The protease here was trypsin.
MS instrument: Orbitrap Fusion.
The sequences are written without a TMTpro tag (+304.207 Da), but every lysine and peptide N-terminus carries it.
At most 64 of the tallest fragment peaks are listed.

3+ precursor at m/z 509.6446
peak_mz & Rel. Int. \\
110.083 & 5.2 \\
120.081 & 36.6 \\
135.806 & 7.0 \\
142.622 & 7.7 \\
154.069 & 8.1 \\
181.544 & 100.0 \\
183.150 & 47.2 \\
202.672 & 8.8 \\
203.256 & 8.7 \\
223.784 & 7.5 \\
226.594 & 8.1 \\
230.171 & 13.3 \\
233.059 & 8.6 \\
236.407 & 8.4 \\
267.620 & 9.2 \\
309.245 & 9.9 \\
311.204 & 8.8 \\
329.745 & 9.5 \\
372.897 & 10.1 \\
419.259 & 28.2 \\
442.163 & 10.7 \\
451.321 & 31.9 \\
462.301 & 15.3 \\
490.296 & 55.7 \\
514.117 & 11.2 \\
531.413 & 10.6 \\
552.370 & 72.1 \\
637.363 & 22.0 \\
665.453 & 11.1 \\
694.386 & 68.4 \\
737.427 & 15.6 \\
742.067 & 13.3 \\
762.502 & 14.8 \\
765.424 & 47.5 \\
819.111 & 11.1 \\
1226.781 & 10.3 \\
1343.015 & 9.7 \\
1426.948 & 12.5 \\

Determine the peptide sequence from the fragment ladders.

Precursor m/z 509.6446, charge 3+, neutral mass 1525.912 Da.

In the y series, reading runs from the C-terminus and begins at water plus a proton (19.018):
y1 451.321: +432.303 = K(+304.21)
y2 552.370: +101.049 = T
y3 665.453: +113.083 = L/I
y4 762.502: +97.049 = P
Whole peptide (MH+) minus the last y ion: 764.42 = an unassigned stretch

b series read N-terminus first; origin at a proton (1.007):
b1 419.259: +418.252 = N with the terminal +304.21
b2 490.296: +71.037 = A
b3 637.363: +147.067 = F
b4 694.386: +57.023 = G
b5 765.424: +71.038 = A

The matching peptide is NAFGAPLTK; 1525.911 Da is its calculated mass. The steps do not tell L from I, so the letters chosen there are not shown by the ladders.

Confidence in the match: confident, 99%
Marked peaks: 120.081 immonium F | 419.259 b1 | 451.321 y1 | 462.301 a2 | 490.296 b2 | 552.370 y2 | 637.363 b3 | 665.453 y3 | 694.386 b4 | 737.427 a5 | 762.502 y4 | 765.424 b5